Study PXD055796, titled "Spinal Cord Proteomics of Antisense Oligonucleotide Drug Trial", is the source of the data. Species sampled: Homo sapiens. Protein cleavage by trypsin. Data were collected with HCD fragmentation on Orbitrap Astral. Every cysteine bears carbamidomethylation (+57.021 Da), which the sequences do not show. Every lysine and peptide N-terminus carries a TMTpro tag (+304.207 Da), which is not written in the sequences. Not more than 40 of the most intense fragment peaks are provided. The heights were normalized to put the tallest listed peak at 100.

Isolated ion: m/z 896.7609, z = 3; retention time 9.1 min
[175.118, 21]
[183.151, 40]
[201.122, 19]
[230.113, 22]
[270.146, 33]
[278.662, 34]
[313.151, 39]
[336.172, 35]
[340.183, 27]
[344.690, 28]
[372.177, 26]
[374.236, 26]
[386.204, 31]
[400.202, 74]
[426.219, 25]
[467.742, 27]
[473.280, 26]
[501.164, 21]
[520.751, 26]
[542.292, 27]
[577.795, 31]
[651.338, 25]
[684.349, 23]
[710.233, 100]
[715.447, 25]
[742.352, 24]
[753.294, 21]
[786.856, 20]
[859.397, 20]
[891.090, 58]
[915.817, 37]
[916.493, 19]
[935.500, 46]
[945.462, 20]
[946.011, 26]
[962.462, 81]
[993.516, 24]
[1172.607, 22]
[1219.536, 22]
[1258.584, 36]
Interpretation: NHDQYPLEECYAVFISNER
Estimated confidence: almost certain
Chemical formula: C112[13C]7H175N29[15N]2O38S; Monoisotopic mass: 2687.2611 Da; Precursor mass error: -0.1 ppm; Cleavages seen: 8 of 18; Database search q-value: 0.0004; Protein match: Protein N-terminal glutamine amidohydrolase (NTAQ1, Q96HA8); Protein's organism: Homo sapiens
Assigned peaks: y1 at 175.118, y8 at 935.500, y10 at 1258.584, b2 2+ at 278.662, b3 2+ at 336.172, b4 2+ at 400.202, b5 at 962.462, b7 at 1172.607, b2-NH3 2+ at 270.146, b7-H2O 2+ at 577.795, b10-H2O 2+ at 786.856, parent-NH3 3+ at 891.090, internal IS at 201.122, internal PLE at 340.183, internal LEE at 372.177